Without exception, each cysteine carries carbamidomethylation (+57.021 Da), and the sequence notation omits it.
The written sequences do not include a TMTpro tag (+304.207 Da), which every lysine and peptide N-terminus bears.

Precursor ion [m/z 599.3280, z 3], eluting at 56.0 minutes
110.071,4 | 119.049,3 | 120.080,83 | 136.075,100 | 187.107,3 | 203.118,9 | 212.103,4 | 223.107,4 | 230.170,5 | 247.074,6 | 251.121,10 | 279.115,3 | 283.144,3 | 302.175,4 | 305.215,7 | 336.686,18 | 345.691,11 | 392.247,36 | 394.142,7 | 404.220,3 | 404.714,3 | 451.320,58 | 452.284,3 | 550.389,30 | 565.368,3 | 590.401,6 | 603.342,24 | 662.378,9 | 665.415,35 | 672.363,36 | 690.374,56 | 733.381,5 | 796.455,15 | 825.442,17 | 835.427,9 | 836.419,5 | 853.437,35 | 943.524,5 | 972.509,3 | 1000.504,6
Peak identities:
451.320 → y1 +K
550.389 → y2 +V
665.415 → y3 +D
796.455 → y4 +M
943.524 → y5 +F
392.247 → b1 +S
603.342 → b3 +PN
690.374 → b4 +S
853.437 → b5 +Y
1000.504 → b6 +F
672.363 → b4-H2O
835.427 → b5-H2O
662.378 → a4
825.442 → a5
972.509 → a6
212.103 → PN internal
247.074 → MD internal
251.121 → FM-CO internal
279.115 → FM internal
394.142 → FMD internal
120.080 → immonium F
136.075 → immonium Y
305.215 → whole tag
Leading candidate: SPNSYFMDVK
Est. probability: 0.90
Not ruled out: -
Theoretical neutral mass: 1794.9472 Da; Backbone bonds with an ion: 8 of 9; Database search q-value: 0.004; Peptide ends: one end was not made by the enzyme

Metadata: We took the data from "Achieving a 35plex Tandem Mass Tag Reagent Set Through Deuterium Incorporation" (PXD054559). This sample is of Homo sapiens origin. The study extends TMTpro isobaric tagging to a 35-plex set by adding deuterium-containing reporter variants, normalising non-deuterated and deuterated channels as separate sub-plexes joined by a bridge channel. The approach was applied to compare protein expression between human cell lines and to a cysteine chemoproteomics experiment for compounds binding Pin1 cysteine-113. Sample details: material: cells. Digestion of the proteins employed trypsin. MS2 fragmentation method: HCD.